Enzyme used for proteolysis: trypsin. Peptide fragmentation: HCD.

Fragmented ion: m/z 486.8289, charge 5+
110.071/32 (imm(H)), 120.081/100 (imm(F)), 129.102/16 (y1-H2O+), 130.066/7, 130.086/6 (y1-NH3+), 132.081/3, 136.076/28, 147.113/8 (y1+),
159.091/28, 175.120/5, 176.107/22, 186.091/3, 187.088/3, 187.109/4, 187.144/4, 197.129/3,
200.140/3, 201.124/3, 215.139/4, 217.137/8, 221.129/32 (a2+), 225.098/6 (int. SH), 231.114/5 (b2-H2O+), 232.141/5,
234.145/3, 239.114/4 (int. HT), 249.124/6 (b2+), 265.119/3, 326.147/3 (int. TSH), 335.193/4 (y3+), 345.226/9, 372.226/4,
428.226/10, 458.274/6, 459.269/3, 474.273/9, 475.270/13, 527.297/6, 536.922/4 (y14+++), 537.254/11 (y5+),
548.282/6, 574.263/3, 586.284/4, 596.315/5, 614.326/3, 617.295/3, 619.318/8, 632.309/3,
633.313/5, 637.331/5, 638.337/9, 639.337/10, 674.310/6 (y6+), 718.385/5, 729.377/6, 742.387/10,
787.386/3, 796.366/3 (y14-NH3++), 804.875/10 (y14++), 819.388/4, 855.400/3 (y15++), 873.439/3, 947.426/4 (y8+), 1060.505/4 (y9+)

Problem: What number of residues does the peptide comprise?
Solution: 21 residues in total.

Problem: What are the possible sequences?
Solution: FTFTSHTPGEHQIC(+57.02)LHSN(+0.98)STK
Match confidence: 95%